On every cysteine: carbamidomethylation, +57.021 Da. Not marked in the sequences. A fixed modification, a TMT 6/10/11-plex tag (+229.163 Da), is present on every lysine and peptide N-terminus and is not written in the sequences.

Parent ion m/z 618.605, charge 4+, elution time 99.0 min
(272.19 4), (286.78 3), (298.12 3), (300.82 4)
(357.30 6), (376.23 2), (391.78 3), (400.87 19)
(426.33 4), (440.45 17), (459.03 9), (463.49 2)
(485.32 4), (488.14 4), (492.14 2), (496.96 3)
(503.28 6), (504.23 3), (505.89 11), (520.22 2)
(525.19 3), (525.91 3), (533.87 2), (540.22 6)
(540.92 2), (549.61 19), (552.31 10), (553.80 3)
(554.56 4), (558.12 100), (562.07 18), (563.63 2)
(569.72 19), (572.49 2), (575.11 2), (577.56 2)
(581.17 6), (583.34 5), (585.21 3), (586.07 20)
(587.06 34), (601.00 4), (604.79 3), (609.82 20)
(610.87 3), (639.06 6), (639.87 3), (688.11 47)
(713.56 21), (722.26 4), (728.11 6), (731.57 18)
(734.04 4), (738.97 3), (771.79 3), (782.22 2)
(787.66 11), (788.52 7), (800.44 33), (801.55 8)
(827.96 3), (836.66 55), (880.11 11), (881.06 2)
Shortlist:
1. VSSPLSPLSPGIKS[+79.9663]PTIPR (95%)
Mods: phosphorylation on S14; Matched intensity: 65%; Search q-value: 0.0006; From protein: CTTNBP2 N-terminal-like protein (CTTNBP2NL, Q9P2B4); Location: 555-573; Precursor neutral mass: 2470.391 Da
Peak identities: y2 272.19; b6^2+ 400.87; y10^3+ 459.03; b3-18 485.32; b3 503.28; b3 isotope 504.23; b9^2+ 549.61; y13^3+ 558.12; y8-98^2+ 562.07; y5 583.34; y14^3+ 587.06; y10^2+ 688.11; b5 713.56; y11^2+ 731.57; y13-98^2+ or y12^2+ 787.66; b6 800.44; b6 isotope 801.55; y13^2+ 836.66; y14^2+ 880.11

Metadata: Derived from Homo sapiens. Experimental condition: strain: HEK293T; material: cells; extract: phosphopeptide enrichment (Fe-NTA); fraction: 1. The protease used was trypsin. MS instrument: Orbitrap Fusion Lumos | fragmentation: CID. Low-resolution MS/MS; allow 0.5 m/z on fragment masses.